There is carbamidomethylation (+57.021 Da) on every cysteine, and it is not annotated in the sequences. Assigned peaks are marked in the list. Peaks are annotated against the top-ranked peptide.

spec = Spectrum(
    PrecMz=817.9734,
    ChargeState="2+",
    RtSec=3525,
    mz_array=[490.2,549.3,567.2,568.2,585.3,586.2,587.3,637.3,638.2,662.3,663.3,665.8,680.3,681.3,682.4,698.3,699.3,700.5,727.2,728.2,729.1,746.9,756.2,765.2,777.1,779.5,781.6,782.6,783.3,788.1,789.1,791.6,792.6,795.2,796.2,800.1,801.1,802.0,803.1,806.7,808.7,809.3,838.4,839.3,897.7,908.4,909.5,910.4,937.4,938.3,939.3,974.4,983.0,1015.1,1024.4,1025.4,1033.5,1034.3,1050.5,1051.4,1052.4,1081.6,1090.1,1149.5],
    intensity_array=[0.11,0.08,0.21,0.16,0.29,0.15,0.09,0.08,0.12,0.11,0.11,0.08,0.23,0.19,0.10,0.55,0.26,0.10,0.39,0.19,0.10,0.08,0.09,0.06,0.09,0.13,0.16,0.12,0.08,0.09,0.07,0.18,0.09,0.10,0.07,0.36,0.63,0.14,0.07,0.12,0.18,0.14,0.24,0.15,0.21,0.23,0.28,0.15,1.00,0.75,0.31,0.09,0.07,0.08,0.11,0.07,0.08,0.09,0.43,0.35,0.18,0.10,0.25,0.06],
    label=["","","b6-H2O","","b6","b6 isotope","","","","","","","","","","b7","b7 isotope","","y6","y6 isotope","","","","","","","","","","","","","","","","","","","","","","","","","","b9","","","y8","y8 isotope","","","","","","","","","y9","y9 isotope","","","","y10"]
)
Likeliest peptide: AIVTTVIPLPPQEEK
Confidence: high, 90%
Modifications: none
Chemical formula: C75H127N17O23
Calculated mass: 1633.9291 Da
Precursor mass error: +1.9 ppm
Cleavages seen: 4 of 14
Order taken from the database: A1-T5, P8-L9, P10-K15

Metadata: For digestion, trypsin was used. Fragmentation = CID. Fragment m/z values are accurate only to about 0.5.